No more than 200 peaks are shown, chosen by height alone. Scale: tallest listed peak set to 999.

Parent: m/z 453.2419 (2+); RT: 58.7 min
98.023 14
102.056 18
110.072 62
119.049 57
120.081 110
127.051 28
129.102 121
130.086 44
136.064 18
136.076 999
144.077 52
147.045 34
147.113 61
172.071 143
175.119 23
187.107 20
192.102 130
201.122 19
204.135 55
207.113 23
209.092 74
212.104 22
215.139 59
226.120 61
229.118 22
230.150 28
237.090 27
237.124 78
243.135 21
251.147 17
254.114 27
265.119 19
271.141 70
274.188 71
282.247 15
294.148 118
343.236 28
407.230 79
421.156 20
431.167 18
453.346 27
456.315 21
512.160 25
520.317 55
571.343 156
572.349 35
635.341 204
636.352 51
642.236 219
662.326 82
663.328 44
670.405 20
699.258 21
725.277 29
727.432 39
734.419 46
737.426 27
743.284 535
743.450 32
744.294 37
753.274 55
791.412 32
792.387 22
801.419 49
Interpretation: NGVDLLM[Oxidation]K - confident
Modifications: oxidation on M7; Matched intensity: 28%; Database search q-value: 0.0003; Species: Mus musculus; Precursor neutral mass: 904.469 Da
Annotation:
y(1) +K	147.11
y(2) +M[Oxidation]	294.15
y(3) +L	407.23
y(4) +L	520.32
y(5) +D	635.34
y(6) +V	734.42
b(2) +NG	172.07
b(3) +V	271.14
y(1)-H2O	129.10
y(1)-NH3	130.09
y(2)-CH4SO	230.15
y(3)-CH4SO	343.24
y(4)-CH4SO	456.32
y(5)-CH4SO	571.34
y(7)-CH4SO	727.43
b(3)-NH3	254.11
a(2)	144.08
y(5)-CH4SO 13C	572.35

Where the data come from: Taxon: Mus musculus. The proteins had been digested by trypsin. Instrument: Orbitrap Exploris 480, HCD.